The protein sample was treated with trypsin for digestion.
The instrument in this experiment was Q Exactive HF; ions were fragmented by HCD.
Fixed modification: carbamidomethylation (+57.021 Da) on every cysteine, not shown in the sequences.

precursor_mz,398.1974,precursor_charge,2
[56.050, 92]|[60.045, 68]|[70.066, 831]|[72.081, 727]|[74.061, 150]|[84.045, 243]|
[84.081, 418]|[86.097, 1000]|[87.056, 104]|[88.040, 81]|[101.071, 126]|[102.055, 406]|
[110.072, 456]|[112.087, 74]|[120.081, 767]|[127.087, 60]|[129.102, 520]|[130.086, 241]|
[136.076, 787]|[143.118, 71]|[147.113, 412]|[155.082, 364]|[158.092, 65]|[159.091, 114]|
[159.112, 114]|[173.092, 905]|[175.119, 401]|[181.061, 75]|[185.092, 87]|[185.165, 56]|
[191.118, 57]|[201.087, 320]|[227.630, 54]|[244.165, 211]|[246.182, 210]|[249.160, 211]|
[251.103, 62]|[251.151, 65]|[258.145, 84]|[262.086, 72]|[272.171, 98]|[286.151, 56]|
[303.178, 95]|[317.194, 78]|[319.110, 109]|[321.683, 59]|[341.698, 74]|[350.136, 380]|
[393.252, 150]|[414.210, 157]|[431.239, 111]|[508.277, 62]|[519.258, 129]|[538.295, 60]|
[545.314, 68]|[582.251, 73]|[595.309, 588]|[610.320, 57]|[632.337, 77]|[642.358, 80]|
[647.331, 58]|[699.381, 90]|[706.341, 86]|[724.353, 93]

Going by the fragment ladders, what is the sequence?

Converting the precursor at m/z 398.1974 (2+) to neutral mass gives 794.380 Da.

y series (read from the C-terminus; start 19.018, water plus a proton):
y1 147.113: +128.095 = K
y2 246.182: +99.069 = V
y3 393.252: +147.070 = F
y4 508.277: +115.025 = D
y5 595.309: +87.032 = S
y6 724.353: +129.044 = E
Step from the last y ion to MH+: 71.03 = A

The matched peptide reads AESDFVK and has a calculated mass of 794.381 Da.

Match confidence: 99%
Identified fragments:
60.05: imm(S)
72.08: imm(V)
84.05: imm(E-H2O)
84.08: imm(K-NH3)
88.04: imm(D)
102.06: imm(E)
120.08: imm(F)
129.10: y1-H2O
130.09: y1-NH3
147.11: y1
173.09: a2
201.09: b2
246.18: y2
350.14: int(SDF)
393.25: y3
508.28: y4
595.31: y5
706.34: y6-H2O
724.35: y6